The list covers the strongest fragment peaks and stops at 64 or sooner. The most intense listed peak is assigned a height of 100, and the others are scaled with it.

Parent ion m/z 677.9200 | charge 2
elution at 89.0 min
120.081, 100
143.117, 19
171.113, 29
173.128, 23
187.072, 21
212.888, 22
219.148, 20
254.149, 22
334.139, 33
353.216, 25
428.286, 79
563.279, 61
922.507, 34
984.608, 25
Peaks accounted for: y4 428.29; y10 984.61; b2 +GI 171.11; b3-H2O 254.15; b4-H2O 353.22; a2 143.12
Candidate sequences:
- GITVSTVGLVPAIK (prob. 60%)
Neutral mass: 1353.825 Da

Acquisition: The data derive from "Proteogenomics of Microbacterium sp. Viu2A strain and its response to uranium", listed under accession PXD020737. Sample source (organism): Microbacterium sp. Sample conditions: strain: Viu2A. Protease used: trypsin. Measured on Q Exactive HF.